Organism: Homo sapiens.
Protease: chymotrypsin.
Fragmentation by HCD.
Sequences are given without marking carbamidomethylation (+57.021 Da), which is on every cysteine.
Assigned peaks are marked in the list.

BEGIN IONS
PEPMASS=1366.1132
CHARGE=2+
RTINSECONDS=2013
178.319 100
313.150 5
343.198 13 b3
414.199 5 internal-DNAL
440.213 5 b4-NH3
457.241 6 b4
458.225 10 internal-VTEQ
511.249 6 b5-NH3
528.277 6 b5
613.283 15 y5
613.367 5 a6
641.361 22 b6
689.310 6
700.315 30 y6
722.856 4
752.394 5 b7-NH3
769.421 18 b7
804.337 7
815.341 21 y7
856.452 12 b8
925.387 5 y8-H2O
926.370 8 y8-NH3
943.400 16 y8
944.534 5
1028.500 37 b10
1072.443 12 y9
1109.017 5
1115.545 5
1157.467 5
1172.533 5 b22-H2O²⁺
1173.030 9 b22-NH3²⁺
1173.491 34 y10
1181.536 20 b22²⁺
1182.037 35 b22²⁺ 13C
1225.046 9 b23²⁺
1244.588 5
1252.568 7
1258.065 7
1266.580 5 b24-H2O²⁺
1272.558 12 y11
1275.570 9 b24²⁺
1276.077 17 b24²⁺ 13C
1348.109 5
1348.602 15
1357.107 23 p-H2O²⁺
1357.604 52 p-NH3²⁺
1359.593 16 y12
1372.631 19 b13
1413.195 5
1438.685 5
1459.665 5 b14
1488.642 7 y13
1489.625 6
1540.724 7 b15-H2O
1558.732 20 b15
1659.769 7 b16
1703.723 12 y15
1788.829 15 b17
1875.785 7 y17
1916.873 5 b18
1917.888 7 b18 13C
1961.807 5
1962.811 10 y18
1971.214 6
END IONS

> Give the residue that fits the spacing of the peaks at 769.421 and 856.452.
Between the peaks lies a gap of 87.031, matching serine (S), for which the residue mass is 87.032.

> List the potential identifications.
KVDNALQSGN[Deamidated]SQESVTEQDSKDSTY, near certain

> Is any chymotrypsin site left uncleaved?
1, on the C-terminal side of L6.

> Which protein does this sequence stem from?
Immunoglobulin kappa constant (IGKC, P01834), residues 42 to 66; the same sequence is also encoded elsewhere (other genes: 1).